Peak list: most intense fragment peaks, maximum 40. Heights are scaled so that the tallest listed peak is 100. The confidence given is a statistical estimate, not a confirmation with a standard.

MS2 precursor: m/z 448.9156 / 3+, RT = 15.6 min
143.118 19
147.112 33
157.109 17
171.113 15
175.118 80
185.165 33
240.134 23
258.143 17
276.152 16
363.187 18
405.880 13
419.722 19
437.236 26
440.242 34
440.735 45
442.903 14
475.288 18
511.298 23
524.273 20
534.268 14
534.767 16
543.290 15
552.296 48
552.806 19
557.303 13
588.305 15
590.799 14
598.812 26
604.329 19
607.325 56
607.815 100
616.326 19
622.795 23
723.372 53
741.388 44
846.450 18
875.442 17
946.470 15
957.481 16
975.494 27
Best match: IQKELEEAKEK, 99%
Molecular formula: C58H101N15O21 | Theoretical neutral mass: 1343.7296 Da | Precursor mass error: -3.5 ppm | Share of listed intensity explained: 40% | Bond coverage: 8 of 10 | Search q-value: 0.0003 | Order taken from the database: L5-E6, A8-K9
Fragment annotation:
147.11  y1
258.14  y2-H2O
276.15  y2
442.90  precursor-H2O^3
475.29  y4
543.29  y9-H2O^2
552.30  y9^2
590.80  b10-H2O^2
604.33  y5
607.33  y10-H2O^2
607.82  y10-NH3^2
616.33  y10^2
846.45  y7
957.48  y8-H2O
975.49  y8

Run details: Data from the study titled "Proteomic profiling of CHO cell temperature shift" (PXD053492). The sample comes from Cricetulus griseus. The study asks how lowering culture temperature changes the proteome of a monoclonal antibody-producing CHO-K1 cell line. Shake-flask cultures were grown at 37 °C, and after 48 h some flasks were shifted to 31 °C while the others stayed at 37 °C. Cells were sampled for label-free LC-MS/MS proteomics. Cells were lysed in RIPA buffer with sonication, then digested with trypsin by semi-automated SP3. Peptides were separated by nano C18 reversed-phase LC with a 150 min gradient and analysed by Orbitrap DDA (top 20 HCD) in positive mode. Sample conditions: strain: CHO-K1 (monoclonal antibody producing); material: cells; medium: SFM-II; treatment: temperature shift to 31 °C. The digestion used trypsin. The instrument was Orbitrap Eclipse, and the fragmentation method was HCD.